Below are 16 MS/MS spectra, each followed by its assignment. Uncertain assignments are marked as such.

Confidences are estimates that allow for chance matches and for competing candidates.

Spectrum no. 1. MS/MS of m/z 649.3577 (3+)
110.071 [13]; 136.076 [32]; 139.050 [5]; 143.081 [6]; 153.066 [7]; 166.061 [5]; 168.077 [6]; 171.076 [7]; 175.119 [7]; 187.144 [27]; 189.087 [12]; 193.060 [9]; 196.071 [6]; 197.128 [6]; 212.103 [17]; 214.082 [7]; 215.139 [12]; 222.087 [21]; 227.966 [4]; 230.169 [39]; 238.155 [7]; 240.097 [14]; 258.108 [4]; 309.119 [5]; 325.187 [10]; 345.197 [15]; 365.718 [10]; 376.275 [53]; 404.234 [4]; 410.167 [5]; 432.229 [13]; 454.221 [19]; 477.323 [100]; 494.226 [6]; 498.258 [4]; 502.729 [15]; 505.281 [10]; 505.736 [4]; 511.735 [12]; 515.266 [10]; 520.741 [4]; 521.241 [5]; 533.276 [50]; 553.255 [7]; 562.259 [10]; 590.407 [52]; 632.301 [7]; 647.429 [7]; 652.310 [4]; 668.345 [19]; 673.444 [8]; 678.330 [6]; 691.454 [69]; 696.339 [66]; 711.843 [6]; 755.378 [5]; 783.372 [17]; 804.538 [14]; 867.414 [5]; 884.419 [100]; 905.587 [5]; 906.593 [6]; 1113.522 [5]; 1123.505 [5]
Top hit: unknown

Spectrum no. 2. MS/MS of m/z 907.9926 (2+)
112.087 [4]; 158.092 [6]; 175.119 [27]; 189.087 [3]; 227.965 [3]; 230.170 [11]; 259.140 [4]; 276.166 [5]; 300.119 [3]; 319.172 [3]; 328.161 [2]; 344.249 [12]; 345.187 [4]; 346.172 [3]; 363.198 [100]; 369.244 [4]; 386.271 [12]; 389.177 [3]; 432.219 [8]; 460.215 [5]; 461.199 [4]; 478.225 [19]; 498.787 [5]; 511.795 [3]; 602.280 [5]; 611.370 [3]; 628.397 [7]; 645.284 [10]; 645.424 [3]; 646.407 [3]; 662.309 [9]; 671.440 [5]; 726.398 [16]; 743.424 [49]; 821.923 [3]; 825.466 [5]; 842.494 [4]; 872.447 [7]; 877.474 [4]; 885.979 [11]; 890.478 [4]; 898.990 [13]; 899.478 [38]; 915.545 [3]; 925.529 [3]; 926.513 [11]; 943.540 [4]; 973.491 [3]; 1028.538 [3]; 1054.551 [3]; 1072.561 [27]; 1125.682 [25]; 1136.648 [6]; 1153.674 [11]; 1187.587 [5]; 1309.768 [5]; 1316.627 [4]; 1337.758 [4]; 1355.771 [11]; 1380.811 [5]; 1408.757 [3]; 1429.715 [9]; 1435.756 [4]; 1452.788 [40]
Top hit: (tmt)-RIEDVTPIPSDSTR (confidence 0.99)
Matched intensity: 85%; Source protein: Small ribosomal subunit protein uS11A (RpS14a, C0HKA0); Cleavage: one end was not made by the enzyme
Matched peaks: 112.087 imm. R-NH3 | 158.092 y1-NH3 | 175.119 y1 | 189.087 int. ST | 230.170 cleaved tag | 259.140 y2-NH3 | 276.166 y2 | 300.119 int. PSD | 345.187 y3-H2O | 346.172 y3-NH3 | 363.198 y3 | 386.271 b1 | 460.215 y4-H2O | 461.199 y4-NH3 | 478.225 y4 | 511.795 b7-H2O++ | 611.370 b3-NH3 | 628.397 b3 | 645.284 y6-NH3 | 662.309 y6 | 726.398 b4-NH3 | 743.424 b4 | 825.466 b5-NH3 | 842.494 b5 | 872.447 y8 | 898.990 prec-H2O++ | 899.478 prec-NH3++ | 915.545 a6 | 925.529 b6-H2O | 926.513 b6-NH3 | 943.540 b6 | 973.491 y9 | 1054.551 y10-H2O | 1072.561 y10 | 1125.682 a8 | 1136.648 b8-NH3 | 1153.674 b8 | 1187.587 y11 | 1309.768 a10 | 1316.627 y12 | 1337.758 b10 | 1429.715 y13 | 1435.756 b11-NH3 | 1452.788 b11

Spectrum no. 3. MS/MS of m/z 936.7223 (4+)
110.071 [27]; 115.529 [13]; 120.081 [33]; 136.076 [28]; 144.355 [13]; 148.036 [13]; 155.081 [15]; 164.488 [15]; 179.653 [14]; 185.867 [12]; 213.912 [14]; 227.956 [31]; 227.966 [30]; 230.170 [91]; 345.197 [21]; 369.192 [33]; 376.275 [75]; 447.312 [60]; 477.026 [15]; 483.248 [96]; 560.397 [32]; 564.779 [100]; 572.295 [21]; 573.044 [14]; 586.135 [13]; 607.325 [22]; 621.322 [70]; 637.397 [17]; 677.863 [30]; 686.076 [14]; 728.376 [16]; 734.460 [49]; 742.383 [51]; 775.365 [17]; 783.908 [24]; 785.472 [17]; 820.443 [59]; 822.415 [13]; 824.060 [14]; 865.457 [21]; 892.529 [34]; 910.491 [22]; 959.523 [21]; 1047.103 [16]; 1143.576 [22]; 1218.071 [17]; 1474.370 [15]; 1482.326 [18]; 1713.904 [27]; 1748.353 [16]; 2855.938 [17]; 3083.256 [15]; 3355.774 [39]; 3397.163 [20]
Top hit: (tmt)-GPTDHVEYLIETTTVTTYDSDGPESASSLAK(tmt) at M+1 (confidence 0.90)
Matched intensity: 52%; Source protein: Tequila, isoform G (teq, Q9VSU2)
Matched peaks: 110.071 imm. H | 136.076 imm. Y | 155.081 int. GP | 230.170 cleaved tag | 369.192 b5++ | 376.275 y1 | 447.312 y2 | 483.248 b7++ | 560.397 y3 | 564.779 b8++ | 621.322 b9++ | 677.863 b10++ | 734.460 y5 | 742.383 b11++ | 783.908 b12-H2O++ | 892.529 y7

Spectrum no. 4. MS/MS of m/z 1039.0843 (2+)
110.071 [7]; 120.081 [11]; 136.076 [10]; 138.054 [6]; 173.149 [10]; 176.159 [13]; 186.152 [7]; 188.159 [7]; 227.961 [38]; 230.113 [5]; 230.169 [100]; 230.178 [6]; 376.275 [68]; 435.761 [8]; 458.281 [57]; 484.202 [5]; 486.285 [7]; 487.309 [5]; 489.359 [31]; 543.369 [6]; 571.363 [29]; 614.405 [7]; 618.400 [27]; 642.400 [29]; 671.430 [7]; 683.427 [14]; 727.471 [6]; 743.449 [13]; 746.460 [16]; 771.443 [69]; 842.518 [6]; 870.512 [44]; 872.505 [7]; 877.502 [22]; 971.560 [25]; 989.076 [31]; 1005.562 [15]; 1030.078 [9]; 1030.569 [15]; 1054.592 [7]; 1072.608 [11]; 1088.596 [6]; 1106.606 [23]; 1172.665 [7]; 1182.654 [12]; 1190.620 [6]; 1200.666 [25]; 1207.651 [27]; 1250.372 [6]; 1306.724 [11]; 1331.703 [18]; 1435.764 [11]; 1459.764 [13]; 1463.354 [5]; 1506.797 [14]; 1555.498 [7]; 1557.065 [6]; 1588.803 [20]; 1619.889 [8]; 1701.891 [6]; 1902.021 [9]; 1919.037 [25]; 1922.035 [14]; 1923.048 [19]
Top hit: (tmt)-K(succ)LAEVTTQMQEIK(tmt) (confidence 0.90)
Matched intensity: 74%
Matched peaks: 230.113 int. TQ | 230.169 cleaved tag | 376.275 y1 | 458.281 b1 | 486.285 b6++ | 489.359 y2 | 543.369 a2 | 571.363 b2 | 614.405 a3 | 618.400 y3 | 642.400 b3 | 743.449 a4 | 746.460 y4 | 771.443 b4 | 842.518 a5 | 870.512 b5 | 877.502 y5 | 971.560 b6 | 1005.562 y6 | 1030.078 prec-H2O++ | 1030.569 prec-NH3++ | 1054.592 b7-H2O | 1072.608 b7 | 1088.596 y7-H2O | 1106.606 y7 | 1172.665 a8 | 1182.654 b8-H2O | 1190.620 y8-NH3 | 1200.666 b8 | 1207.651 y8 | 1306.724 y9 | 1331.703 b9 | 1435.764 y10 | 1459.764 b10 | 1506.797 y11 | 1588.803 b11 | 1619.889 y12 | 1701.891 b12

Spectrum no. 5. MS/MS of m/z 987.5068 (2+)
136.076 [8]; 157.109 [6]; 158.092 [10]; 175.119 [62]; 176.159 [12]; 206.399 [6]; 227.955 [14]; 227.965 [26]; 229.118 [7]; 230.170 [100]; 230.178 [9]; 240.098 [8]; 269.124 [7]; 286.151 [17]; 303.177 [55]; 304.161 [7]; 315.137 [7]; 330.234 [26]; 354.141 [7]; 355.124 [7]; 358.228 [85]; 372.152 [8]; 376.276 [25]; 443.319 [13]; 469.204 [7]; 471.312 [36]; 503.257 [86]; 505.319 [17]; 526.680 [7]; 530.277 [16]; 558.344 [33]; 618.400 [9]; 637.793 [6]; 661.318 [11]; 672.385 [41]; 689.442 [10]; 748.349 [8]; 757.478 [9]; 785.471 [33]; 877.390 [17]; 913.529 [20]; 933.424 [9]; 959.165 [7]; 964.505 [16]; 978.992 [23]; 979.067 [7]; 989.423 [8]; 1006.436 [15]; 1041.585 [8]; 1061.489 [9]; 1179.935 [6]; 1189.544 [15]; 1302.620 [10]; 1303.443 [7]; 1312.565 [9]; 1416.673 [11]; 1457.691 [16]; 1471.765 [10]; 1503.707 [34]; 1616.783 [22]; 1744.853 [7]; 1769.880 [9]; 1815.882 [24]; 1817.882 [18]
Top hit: (tmt)-QISNLQQS(fo)ISDAEQR (confidence 0.45); or (tmt)-QISNLQQSIS(fo)DAEQR (confidence 0.45)
Source protein: Keratin, type II cytoskeletal 1 (KRT1, P04264)
Matched peaks (top candidate): 157.109 y1-H2O | 158.092 y1-NH3 | 175.119 y1 | 229.118 int. S(fo)I | 230.170 cleaved tag | 286.151 y2-NH3 | 303.177 y2 | 330.234 a1 | 354.141 int. QQS(fo)-H2O | 358.228 b1 | 372.152 int. QQS(fo) | 443.319 a2 | 471.312 b2 | 503.257 y4 | 558.344 b3 | 672.385 b4 | 757.478 a5 | 785.471 b5 | 913.529 b6 | 933.424 y8 | 978.992 prec-NH3++ | 1041.585 b7 | 1061.489 y9 | 1189.544 y10 | 1302.620 y11 | 1416.673 y12 | 1471.765 b11 | 1503.707 y13 | 1616.783 y14

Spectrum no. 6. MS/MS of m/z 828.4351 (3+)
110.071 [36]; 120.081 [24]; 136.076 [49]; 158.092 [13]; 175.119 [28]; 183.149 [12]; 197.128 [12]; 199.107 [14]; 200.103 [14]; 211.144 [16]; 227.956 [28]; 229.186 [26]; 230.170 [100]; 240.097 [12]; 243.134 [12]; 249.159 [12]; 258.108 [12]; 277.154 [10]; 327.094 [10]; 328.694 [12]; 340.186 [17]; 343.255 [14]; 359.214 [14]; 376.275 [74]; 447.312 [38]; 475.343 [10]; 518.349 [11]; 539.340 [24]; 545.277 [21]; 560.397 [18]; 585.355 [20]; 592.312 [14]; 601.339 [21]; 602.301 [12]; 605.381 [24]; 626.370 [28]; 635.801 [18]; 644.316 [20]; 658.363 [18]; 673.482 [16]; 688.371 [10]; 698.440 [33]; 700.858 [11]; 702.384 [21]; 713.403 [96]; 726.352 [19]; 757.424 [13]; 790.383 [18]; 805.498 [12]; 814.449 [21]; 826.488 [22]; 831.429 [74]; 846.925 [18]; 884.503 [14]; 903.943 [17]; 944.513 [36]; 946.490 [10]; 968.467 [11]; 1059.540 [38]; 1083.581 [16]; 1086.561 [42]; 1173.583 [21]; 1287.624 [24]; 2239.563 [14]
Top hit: (tmt)-ELT(fo)TEIDNNIEQISSYK(tmt) (confidence 0.85)
Matched intensity: 44%; Source protein: Keratin, type I cytoskeletal 10 (KRT10, P13645)
Matched peaks: 136.076 imm. Y | 230.170 cleaved tag | 359.214 b1 | 376.275 y1 | 539.340 y2 | 601.339 b3 | 626.370 y3 | 702.384 b4 | 713.403 y4 | 826.488 y5 | 831.429 b5 | 944.513 b6 | 1059.540 b7 | 1083.581 y7 | 1173.583 b8 | 1287.624 b9

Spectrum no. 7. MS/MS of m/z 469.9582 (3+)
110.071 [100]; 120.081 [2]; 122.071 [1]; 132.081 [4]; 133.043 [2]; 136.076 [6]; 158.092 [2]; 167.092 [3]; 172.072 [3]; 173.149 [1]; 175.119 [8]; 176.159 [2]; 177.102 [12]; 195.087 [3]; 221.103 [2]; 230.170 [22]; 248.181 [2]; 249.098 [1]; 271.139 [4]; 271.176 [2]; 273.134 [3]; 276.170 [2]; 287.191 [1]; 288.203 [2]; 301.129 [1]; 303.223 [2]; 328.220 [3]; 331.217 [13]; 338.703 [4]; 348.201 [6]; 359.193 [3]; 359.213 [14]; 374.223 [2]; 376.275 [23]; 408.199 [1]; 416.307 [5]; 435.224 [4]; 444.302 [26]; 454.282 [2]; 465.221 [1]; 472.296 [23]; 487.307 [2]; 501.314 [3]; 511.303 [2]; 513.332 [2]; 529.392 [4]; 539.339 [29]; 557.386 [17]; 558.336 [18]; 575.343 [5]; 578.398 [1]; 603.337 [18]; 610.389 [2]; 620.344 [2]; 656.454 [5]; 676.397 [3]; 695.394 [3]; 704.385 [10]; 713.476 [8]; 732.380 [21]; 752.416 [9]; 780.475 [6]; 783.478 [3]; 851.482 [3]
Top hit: (tmt)-TLIVGHGNVIR (confidence 0.99)
Matched intensity: 55%; Source protein: Serine/threonine-protein phosphatase Pgam5, mitochondrial (Pgam5, O46084); Cleavage: one end was not made by the enzyme
Matched peaks: 110.071 imm. H | 158.092 y1-NH3 | 167.092 int. GH-CO | 172.072 int. GN | 175.119 y1 | 195.087 int. GH | 230.170 cleaved tag | 271.139 int. GNV | 271.176 y2-NH3 | 288.203 y2 | 303.223 a1 | 331.217 b1 | 348.201 y6++ | 408.199 int. HGNV | 416.307 a2 | 444.302 b2 | 454.282 b7++ | 501.314 y4 | 511.303 b8++ | 529.392 a3 | 557.386 b3 | 558.336 y5 | 656.454 b4 | 695.394 y6 | 713.476 b5 | 752.416 y7 | 851.482 y8

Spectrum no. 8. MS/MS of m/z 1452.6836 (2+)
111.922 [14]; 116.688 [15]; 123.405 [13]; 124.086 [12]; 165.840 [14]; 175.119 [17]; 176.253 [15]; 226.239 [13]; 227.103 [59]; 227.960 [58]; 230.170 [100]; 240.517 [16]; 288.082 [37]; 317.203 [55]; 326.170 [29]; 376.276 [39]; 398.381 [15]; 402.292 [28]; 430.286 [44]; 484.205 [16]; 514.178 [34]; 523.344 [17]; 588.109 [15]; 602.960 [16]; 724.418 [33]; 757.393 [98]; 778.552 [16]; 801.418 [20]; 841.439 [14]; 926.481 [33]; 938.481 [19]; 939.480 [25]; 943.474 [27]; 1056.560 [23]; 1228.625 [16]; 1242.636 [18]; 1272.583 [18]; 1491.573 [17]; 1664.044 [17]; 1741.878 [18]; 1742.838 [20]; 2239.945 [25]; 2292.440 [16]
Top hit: (tmt)-SLPDDWLWC(cam)QTWC(cam)SDSNFK(tmt) at M+1 (confidence 0.99)
Matched intensity: 48%; Source protein: UDP-glucose:glycoprotein glucosyltransferase (Uggt, Q09332)
Matched peaks: 230.170 cleaved tag | 317.203 b1 | 326.170 int. LPD | 376.276 y1 | 402.292 a2 | 430.286 b2 | 523.344 y2 | 724.418 y4 | 757.393 b5 | 926.481 y6 | 943.474 b6 | 1056.560 b7 | 1242.636 b8 | 1272.583 y8

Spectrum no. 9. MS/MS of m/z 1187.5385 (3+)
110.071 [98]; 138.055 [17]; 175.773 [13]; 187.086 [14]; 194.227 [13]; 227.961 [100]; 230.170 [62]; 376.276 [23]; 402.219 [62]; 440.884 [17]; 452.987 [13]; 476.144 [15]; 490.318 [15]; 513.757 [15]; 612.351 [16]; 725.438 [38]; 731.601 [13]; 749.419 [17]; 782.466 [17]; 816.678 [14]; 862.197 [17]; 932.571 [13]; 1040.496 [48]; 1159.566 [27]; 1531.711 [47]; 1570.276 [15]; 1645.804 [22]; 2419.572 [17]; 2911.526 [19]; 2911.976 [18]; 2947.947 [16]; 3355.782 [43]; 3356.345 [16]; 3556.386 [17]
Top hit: (tmt)-GDPLLGC(cam)TDEDEC(cam)SHLPC(cam)AYGAYC(cam)VNK(tmt) at M+1 (confidence 0.90)
Matched intensity: 43%; Source protein: Dumpy, isoform Q (dpy, M9PB30)
Matched peaks: 110.071 imm. H | 230.170 cleaved tag | 376.276 y1 | 402.219 b2 | 490.318 y2 | 612.351 b4 | 725.438 b5 | 749.419 y4 | 782.466 b6 | 1531.711 y11

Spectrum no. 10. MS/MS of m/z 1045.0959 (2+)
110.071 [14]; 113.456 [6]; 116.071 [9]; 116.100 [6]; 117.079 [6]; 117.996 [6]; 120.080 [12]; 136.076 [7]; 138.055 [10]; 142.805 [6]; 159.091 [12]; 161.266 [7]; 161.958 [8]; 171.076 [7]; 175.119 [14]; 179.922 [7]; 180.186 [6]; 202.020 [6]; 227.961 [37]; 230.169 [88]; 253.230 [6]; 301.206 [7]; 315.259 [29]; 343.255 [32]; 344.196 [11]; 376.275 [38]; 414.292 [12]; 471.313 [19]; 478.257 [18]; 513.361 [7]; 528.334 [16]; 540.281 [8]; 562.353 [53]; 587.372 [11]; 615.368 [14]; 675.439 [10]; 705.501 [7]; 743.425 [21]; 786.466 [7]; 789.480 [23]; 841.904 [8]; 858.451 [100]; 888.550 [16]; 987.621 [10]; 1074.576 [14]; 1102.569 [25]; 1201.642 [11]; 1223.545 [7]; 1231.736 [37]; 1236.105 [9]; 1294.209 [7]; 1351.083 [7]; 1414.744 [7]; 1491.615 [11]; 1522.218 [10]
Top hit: (tmt)-LQGSQDPFVVNIWK(tmt) (confidence 0.99)
Matched intensity: 67%; Cleavage: one end was not made by the enzyme
Matched peaks: 120.080 imm. F | 159.091 imm. W | 230.169 cleaved tag | 315.259 a1 | 343.255 b1 | 344.196 int. PFV | 376.275 y1 | 471.313 b2 | 528.334 b3 | 562.353 y2 | 587.372 a4 | 615.368 b4 | 675.439 y3 | 743.425 b5 | 789.480 y4 | 858.451 b6 | 888.550 y5 | 987.621 y6 | 1074.576 a8 | 1102.569 b8 | 1201.642 b9 | 1231.736 y8 | 1414.744 b11

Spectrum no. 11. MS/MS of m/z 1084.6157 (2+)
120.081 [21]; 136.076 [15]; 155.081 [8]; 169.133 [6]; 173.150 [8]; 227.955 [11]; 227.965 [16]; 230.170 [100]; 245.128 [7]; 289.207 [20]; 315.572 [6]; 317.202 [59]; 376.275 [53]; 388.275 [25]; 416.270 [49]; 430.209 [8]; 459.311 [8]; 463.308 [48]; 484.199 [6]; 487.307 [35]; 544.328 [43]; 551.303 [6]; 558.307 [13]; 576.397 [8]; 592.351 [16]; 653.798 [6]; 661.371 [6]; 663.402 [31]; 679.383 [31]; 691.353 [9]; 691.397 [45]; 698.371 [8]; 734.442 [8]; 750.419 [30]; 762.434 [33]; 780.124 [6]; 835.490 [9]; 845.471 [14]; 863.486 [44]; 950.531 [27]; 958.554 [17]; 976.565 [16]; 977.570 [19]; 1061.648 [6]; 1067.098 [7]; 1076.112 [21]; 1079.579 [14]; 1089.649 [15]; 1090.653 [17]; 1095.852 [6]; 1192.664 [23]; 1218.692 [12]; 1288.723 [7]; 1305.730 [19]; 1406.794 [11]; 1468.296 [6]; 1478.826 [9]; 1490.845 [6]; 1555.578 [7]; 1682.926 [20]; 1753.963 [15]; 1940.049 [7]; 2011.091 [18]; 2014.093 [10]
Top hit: no reliable match

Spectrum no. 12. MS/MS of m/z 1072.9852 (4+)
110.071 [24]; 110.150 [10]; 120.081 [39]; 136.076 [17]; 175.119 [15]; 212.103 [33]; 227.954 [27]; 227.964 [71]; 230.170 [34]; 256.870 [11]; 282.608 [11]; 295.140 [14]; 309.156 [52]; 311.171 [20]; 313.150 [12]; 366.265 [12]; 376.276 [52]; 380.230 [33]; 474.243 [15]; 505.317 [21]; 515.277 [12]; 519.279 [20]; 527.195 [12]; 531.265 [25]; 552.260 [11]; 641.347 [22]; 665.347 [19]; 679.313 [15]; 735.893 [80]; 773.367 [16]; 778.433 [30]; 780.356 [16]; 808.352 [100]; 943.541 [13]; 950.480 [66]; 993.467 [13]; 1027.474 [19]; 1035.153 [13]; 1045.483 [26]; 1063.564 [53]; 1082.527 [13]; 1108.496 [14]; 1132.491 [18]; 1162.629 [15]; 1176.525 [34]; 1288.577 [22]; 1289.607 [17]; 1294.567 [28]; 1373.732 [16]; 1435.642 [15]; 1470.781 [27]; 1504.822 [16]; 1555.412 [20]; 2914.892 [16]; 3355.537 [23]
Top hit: (tmt)-GNNNNNSTMIGNNAAPNTQDSFAFEFGVNNMNQGGNQR at M+1 (confidence 0.85)
Matched intensity: 22%; Source protein: Protein no-on-transient A (nonA, Q04047)
Matched peaks: 120.081 imm. F | 175.119 y1 | 230.170 cleaved tag | 474.243 y4 | 515.277 b3 | 531.265 y5 | 773.367 y7 | 1027.474 b8-H2O | 1045.483 b8 | 1132.491 y10 | 1176.525 b9 | 1288.577 y12 | 1289.607 b10 | 1435.642 y13

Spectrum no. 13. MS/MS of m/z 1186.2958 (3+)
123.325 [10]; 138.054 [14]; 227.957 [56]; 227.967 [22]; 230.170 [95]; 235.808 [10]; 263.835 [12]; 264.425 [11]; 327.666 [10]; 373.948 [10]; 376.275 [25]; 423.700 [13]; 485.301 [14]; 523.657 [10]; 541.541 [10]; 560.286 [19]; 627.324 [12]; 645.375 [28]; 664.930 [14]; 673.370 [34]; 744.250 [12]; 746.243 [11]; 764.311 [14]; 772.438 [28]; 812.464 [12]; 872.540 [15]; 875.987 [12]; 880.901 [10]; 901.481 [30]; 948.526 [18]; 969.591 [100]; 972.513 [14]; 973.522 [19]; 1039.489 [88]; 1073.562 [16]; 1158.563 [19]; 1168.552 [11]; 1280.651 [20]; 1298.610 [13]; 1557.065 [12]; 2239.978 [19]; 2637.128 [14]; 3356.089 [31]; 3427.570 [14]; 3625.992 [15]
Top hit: (tmt)-ENSIVEATAITSTDSDSDYK(tmt)PPLSGAAK(tmt) at M+2 (confidence 0.90)
Matched intensity: 44%
Matched peaks: 230.170 cleaved tag | 376.275 y1 | 485.301 y8++ | 560.286 b3 | 645.375 y5-NH3 | 673.370 b4 | 772.438 b5 | 872.540 y7 | 901.481 b6 | 969.591 y8 | 972.513 b7 | 973.522 b7 iso1 | 1073.562 b8

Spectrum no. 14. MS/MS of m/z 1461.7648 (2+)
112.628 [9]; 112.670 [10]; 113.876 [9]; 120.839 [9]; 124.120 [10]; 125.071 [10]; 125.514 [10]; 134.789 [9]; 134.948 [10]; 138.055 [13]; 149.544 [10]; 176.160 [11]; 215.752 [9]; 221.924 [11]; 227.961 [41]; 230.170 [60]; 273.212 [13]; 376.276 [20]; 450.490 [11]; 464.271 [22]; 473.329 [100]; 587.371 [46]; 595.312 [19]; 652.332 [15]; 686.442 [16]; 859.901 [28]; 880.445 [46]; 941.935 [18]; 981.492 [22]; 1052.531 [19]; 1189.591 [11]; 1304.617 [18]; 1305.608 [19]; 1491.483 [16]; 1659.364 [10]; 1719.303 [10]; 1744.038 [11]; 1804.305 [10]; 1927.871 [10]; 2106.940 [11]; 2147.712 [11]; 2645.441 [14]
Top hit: (tmt)-AYMGIDTAHDLEGDYILQVNPK(tmt) at M+1 (confidence 0.99)
Matched intensity: 58%; Source protein: Vitellogenin-1 (Yp1, P02843)
Matched peaks: 230.170 cleaved tag | 273.212 a1 | 376.276 y1 | 464.271 b2 | 473.329 y2 | 587.371 y3 | 595.312 b3 | 652.332 b4 | 686.442 y4 | 859.901 b14++ | 880.445 b6 | 981.492 b7 | 1052.531 b8 | 1189.591 b9 | 1304.617 b10

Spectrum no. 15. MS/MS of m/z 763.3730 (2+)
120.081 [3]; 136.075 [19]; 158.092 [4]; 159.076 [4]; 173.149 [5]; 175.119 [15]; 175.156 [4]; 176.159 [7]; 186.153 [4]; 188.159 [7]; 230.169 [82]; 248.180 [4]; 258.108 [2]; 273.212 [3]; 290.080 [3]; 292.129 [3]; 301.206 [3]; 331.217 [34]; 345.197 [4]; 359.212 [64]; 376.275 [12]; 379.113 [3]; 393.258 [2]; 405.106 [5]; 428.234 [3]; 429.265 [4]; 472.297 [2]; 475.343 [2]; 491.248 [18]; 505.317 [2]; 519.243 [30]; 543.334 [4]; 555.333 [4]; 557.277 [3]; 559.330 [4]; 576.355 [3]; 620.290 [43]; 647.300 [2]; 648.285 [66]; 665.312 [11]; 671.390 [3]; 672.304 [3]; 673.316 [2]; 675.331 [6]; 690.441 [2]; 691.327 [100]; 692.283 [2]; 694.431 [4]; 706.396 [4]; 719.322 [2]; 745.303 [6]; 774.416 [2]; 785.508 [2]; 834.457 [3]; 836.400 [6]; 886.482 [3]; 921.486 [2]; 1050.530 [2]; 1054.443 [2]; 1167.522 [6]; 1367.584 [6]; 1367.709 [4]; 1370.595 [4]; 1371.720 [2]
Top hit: (tmt)-ELSFQSEE(cam)DR (confidence 0.55); or (tmt)-ELSFQSEED(cam)R (confidence 0.15)
Matched peaks (top candidate): 120.081 imm. F | 158.092 y1-NH3 | 175.119 y1 | 230.169 cleaved tag | 331.217 a1 | 359.212 b1 | 472.297 b2 | 559.330 b3 | 692.283 y5 | 706.396 b4 | 834.457 b5 | 921.486 b6 | 1050.530 b7 | 1054.443 y8 | 1167.522 y9

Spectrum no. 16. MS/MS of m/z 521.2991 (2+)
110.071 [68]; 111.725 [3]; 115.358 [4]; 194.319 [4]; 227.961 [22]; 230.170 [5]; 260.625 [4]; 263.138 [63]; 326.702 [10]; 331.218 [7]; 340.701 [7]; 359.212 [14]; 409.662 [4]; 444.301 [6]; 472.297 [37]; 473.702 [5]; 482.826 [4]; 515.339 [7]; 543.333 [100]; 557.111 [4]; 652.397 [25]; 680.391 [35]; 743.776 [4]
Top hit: (tmt)-ELAHVPF (confidence 0.95)
Matched intensity: 85%; Source protein: Fragile X messenger ribonucleoprotein 1 homolog (Fmr1, Q9NFU0); Cleavage: one end was not made by the enzyme
Matched peaks: 110.071 imm. H | 230.170 cleaved tag | 263.138 y2 | 331.218 a1 | 340.701 b4++ | 359.212 b1 | 444.301 a2 | 472.297 b2 | 515.339 a3 | 543.333 b3 | 652.397 a4 | 680.391 b4

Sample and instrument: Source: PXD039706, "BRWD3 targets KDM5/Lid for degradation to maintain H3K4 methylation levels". The biological source of the sample is Drosophila melanogaster. 18-24 h embryos lysed in NP40 buffer; anti-HA magnetic bead IP; methanol/chloroform precipitation, trypsin digestion, TMT10plex labelling, pooled; MudPIT (C18/SCX) nanoLC-MS/MS with data-dependent HCD on Orbitrap. The sample: material: embryos; time: 18-24 h after egg laying; extract: anti-HA immunoprecipitation; mixed conditions: BRWD3-HA IP and Oregon-R control IP, 3 replicates each. The proteins were cleaved with trypsin. Spectra from Orbitrap Fusion, fragmentation method HCD.